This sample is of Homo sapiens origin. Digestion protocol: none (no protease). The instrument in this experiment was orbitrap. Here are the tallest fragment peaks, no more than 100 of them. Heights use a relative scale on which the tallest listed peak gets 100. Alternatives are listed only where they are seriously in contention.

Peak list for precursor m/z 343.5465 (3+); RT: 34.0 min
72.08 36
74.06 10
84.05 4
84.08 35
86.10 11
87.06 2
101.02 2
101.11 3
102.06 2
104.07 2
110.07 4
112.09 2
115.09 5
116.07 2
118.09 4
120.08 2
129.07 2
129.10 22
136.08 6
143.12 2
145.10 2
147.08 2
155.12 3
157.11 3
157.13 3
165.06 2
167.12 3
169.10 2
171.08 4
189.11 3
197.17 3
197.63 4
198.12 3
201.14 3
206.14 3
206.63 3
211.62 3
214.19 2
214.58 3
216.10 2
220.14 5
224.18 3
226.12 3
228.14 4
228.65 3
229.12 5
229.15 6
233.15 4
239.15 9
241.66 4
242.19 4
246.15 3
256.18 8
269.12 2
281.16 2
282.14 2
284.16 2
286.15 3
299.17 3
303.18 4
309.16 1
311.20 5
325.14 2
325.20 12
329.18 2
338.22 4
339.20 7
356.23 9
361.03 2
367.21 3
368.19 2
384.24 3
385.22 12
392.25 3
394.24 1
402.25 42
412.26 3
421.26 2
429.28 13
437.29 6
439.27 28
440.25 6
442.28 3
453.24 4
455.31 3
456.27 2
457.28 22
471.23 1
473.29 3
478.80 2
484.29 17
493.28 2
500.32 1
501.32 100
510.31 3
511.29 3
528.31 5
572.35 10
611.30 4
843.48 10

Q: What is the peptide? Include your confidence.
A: KLNTAVRQV (very high, 99%)

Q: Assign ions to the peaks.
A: immonium V (72.08), immonium T (74.06), immonium Q-NH3 (84.05), immonium K-NH3 (84.08), immonium L/I (86.10), immonium N (87.06), a1+ (101.11), immonium R-NH3 (112.09), y1+ (118.09), a2+ (214.19), internal NT (216.10), b4-H2O++ (220.14), b2-H2O+ (224.18), y2-H2O+ (228.14), y2-NH3+ (229.12), b2+ (242.19), y2+ (246.15), internal VR (256.18), internal LNT (329.18), b3-H2O+ (338.22), b3-NH3+ (339.20), b3+ (356.23), y3-H2O+ (384.24), y3-NH3+ (385.22), b7++ (392.25), y3+ (402.25), a4+ (429.28), b4-H2O+ (439.27), b4-NH3+ (440.25), b8++ (456.27), b4+ (457.28), y4-NH3+ (484.29), a5+ (500.32), y4+ (501.32), b5-H2O+ (510.31), b5-NH3+ (511.29), b5+ (528.31), y5+ (572.35)

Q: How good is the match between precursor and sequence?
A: From the calculated m/z, 343.5452, an error of +3.7 ppm follows.

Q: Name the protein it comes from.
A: Lysine-specific histone demethylase 1A (KDM1A, O60341), residues 585 to 593.